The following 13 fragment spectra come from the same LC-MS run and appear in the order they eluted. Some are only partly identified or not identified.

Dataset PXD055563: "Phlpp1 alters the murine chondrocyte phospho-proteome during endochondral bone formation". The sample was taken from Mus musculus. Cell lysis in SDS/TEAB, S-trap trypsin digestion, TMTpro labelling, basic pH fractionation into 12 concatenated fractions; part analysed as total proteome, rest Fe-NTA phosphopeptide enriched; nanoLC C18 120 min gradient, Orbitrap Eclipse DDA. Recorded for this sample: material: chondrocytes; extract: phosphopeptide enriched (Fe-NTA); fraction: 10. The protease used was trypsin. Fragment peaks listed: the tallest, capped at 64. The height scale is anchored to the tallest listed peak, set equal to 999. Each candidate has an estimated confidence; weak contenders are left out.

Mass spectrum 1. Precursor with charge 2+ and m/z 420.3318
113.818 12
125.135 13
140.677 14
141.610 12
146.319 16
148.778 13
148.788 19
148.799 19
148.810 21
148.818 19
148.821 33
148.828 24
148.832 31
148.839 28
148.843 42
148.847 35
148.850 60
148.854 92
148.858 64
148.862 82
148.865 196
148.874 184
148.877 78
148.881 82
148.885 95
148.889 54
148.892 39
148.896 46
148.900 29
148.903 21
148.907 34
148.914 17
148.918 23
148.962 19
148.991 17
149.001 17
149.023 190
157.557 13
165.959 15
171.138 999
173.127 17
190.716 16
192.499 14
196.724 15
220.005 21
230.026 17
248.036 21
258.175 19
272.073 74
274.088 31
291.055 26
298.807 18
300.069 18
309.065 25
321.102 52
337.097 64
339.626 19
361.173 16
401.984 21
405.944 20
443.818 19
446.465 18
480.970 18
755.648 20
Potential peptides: no confident match

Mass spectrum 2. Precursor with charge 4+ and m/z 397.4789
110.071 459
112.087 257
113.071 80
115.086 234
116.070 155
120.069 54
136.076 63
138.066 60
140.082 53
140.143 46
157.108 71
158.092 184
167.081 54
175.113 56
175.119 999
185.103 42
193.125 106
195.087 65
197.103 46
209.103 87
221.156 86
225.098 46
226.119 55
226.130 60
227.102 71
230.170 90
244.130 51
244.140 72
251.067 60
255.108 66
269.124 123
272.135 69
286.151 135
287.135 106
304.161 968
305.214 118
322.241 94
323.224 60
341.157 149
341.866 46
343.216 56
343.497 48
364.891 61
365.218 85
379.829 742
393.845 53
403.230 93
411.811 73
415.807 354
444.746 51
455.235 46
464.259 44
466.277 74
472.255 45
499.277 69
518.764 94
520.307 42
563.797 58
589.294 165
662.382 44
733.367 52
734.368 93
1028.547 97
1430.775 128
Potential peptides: not identified

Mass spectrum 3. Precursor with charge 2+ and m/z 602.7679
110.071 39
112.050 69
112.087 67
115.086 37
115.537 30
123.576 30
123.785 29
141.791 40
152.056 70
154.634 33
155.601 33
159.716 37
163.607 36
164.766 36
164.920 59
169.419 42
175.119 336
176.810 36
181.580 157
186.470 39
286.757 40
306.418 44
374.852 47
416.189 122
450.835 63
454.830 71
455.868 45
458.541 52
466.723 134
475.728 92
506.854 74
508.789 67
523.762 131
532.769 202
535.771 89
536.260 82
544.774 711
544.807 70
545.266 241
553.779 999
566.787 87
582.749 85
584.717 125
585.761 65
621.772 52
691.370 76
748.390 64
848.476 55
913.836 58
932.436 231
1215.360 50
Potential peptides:
1) (+304.21)-DRDGS(+79.97)DR, probability 40%
2) another sequence or form, probability 60%
Ion assignments: 553.779: prec-H3PO4(2+), 175.119: y_1, 932.436: b_6-H3PO4, 466.723: b_6-H3PO4(2+), 416.189: y_4-H3PO4, 691.370: b_3, 112.087: Imm-R-NH3, 748.390: b_4

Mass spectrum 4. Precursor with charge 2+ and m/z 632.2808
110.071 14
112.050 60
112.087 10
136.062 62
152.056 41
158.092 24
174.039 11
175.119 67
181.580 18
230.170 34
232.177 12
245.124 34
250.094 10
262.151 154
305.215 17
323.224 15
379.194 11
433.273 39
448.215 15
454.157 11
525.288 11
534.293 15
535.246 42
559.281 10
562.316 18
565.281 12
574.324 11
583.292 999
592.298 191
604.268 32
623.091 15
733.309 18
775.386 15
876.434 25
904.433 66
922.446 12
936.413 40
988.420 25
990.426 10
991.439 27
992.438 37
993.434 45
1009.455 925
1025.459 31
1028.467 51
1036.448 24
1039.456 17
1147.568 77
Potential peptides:
1) (+304.21)-QES(+79.97)SGESR, probability 95%
Calculated monoisotopic mass: 1262.5465 Da
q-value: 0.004
Ion assignments: 583.292: prec-H3PO4(2+), 262.151: y_2, 175.119: y_1, 904.433: b_6-H3PO4, 535.246: y_5, 433.273: b_1, 245.124: y_2-NH3, 604.268: y_6-H3PO4, 158.092: y_1-NH3, 562.316: b_2, 733.309: y_7-H3PO4, 305.215: whole tag, 448.215: y_4, 775.386: b_5-H3PO4, 112.087: Imm-R-NH3

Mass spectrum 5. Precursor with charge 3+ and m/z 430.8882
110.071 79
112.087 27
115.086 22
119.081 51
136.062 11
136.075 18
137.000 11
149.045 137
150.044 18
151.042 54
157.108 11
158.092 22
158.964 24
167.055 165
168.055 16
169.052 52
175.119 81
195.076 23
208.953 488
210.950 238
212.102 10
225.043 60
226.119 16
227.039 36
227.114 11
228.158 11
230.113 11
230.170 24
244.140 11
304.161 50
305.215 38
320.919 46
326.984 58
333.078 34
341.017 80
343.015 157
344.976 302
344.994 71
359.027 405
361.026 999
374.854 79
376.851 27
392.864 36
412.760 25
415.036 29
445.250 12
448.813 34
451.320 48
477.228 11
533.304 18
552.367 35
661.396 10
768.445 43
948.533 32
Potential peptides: unassigned

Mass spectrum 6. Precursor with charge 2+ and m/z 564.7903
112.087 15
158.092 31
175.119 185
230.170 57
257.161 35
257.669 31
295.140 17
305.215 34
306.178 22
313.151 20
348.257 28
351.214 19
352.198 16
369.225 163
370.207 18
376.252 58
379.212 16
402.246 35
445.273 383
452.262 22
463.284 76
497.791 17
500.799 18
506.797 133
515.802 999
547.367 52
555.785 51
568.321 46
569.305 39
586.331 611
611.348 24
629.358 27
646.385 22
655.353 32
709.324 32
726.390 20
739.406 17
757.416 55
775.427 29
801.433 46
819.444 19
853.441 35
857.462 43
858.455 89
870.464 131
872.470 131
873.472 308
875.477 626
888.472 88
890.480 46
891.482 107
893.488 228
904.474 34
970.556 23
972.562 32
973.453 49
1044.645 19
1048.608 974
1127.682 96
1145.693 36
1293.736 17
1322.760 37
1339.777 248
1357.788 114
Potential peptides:
1) (+304.21)-AS(+79.97)PSLGGR, probability 80%
2) another sequence or form, probability 20%
Ion assignments: 515.802: prec-H3PO4(2+), 586.331: y_6, 445.273: b_2-H3PO4, 175.119: y_1, 376.252: b_1, 555.785: prec-H2O(2+), 568.321: y_6-H2O, 569.305: y_6-NH3, 402.246: y_4, 305.215: whole tag, 709.324: b_4-H2O, 655.353: y_7-H3PO4, 158.092: y_1-NH3, 348.257: a_1, 629.358: b_4-H3PO4, 112.087: Imm-R-NH3

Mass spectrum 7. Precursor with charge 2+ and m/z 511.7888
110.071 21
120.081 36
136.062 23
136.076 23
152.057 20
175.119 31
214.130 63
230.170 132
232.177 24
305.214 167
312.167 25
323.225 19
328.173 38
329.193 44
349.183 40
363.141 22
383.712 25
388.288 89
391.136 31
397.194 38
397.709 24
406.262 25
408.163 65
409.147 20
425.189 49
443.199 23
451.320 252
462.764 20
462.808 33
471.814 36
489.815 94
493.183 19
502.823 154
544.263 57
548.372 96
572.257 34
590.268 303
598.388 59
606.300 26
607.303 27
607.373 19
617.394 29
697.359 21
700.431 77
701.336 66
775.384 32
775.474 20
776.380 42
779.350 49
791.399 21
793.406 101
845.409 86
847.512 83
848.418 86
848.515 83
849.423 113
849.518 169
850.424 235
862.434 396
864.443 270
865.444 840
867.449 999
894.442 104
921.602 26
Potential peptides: unknown

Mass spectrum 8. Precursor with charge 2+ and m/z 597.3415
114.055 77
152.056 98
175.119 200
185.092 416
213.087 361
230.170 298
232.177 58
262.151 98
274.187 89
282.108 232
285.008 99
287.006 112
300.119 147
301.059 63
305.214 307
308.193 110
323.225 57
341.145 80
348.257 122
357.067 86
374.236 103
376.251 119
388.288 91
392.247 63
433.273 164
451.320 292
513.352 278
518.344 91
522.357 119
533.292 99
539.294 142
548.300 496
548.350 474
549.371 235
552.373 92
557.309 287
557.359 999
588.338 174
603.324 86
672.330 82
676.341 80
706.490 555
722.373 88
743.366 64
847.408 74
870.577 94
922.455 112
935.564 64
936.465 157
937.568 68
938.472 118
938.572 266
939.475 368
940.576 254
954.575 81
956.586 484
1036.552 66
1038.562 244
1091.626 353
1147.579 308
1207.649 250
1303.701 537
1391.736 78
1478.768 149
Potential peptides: no confident match

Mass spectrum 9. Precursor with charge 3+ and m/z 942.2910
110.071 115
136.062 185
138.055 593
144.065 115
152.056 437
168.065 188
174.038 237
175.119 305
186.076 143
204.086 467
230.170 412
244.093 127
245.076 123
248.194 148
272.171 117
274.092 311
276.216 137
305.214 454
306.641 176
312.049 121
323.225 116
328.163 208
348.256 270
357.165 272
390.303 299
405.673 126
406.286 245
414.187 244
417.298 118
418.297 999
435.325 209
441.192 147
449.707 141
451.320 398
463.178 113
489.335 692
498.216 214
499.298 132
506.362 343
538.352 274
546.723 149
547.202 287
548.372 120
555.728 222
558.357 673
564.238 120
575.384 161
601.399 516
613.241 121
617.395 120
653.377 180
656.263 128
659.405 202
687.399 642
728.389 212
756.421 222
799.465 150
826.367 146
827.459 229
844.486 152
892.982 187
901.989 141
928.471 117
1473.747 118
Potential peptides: no confident match

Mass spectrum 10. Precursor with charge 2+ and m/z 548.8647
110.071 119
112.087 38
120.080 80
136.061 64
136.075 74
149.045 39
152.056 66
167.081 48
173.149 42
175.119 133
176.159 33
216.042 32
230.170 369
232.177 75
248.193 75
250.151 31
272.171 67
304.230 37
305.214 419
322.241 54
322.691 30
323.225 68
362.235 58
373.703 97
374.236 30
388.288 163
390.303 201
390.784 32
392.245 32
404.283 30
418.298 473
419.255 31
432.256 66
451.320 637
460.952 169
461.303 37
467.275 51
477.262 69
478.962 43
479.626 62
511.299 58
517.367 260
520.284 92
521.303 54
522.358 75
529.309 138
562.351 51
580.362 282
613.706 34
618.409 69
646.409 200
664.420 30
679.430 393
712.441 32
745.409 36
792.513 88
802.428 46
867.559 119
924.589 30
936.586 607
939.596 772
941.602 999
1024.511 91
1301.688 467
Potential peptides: unidentified

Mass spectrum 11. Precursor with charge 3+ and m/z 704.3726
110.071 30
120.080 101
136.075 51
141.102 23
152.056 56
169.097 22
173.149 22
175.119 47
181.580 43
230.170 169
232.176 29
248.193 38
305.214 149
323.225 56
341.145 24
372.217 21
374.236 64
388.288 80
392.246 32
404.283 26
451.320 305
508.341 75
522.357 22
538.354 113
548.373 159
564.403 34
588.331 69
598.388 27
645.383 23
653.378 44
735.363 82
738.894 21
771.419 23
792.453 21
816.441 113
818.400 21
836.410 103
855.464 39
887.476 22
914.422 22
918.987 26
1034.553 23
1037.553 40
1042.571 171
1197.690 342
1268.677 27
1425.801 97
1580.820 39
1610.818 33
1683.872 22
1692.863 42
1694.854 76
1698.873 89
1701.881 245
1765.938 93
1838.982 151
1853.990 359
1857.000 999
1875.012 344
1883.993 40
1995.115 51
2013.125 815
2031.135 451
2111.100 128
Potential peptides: none found

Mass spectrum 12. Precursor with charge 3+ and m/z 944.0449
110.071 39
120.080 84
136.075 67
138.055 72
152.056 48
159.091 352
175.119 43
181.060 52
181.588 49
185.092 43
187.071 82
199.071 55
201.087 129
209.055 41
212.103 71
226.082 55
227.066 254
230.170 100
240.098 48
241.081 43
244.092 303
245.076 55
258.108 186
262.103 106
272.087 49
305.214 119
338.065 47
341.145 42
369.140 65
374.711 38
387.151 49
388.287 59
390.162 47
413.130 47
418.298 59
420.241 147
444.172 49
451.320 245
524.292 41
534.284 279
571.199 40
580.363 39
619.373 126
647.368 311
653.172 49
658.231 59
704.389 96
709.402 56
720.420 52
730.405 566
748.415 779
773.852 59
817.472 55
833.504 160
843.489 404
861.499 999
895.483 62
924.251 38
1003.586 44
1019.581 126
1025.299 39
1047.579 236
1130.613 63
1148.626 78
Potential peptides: no peptide assigned

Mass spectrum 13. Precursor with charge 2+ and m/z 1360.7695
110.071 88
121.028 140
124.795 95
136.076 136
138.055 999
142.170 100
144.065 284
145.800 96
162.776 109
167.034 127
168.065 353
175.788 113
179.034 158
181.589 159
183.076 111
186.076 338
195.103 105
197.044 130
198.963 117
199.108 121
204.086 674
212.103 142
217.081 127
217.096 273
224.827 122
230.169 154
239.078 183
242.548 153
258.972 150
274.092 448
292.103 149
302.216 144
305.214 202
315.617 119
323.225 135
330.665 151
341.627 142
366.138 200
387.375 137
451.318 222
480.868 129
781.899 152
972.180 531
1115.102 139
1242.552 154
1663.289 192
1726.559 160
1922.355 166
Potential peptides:
1) (+42.01)-TATAAVETPK(+304.21)M(+15.99)EK(+304.21)SASK(+304.21), probability 40%
2) another sequence or form, probability 60%
Ion assignments: 144.065: b_1, 451.318: y_1, 305.214: whole tag